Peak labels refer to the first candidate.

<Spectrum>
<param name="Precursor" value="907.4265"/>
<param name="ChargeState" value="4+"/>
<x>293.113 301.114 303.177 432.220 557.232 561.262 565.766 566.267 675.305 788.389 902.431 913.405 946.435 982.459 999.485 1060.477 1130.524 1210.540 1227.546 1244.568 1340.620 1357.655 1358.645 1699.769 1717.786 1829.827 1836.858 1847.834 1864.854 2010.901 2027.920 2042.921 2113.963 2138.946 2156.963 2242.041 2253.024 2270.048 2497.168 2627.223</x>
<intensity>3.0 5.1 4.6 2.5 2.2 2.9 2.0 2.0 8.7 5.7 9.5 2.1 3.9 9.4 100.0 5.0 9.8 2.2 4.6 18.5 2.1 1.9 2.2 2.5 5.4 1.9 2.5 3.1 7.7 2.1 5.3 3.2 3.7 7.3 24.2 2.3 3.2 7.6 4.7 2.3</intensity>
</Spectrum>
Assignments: [(303.177, "y2 +QR"), (432.220, "y3 +E"), (561.262, "y4 +E"), (675.305, "y5 +N"), (788.389, "y6 +L"), (902.431, "y7 +N"), (999.485, "y8 +P"), (1130.524, "y9 +M"), (565.766, "y9^2"), (1244.568, "y10 +N"), (1357.655, "y11 +L"), (301.114, "b3 +(+43.01)-ADA"), (557.232, "b5 +QQ"), (946.435, "b8 +NKF"), (1060.477, "b9 +N"), (1717.786, "b15"), (1864.854, "b16 +F"), (2027.920, "b17 +Y"), (2156.963, "b18 +E"), (2270.048, "b19 +I"), (2497.168, "b21 +LN"), (982.459, "y8-NH3"), (1227.546, "y10-NH3"), (1340.620, "y11-NH3"), (1699.769, "b15-H2O"), (1847.834, "b16-NH3"), (2010.901, "b17-NH3"), (2138.946, "b18-H2O"), (2253.024, "b19-NH3"), (1836.858, "a16"), (2242.041, "a19"), (293.113, "int YE"), (566.267, "y9^2 M+1")]
Peptide: (+43.01)-ADAQQNKFNKDQQSAFYEILNMPNLNEEQR
How sure: 90%
Modifications: carbamylation on the N-terminus
Theoretical neutral mass: 3625.6856 Da
Precursor error: -2.4 ppm
Taxon: Staphylococcus aureus

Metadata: This one is from Saccharomyces cerevisiae. Sample conditions: material: cell lysate; extract: GFP-Trap immunoprecipitate. Proteins were proteolysed with trypsin. Data acquired on Q Exactive HF. Fragments with a clear isotope pattern were recalculated as singly charged ions.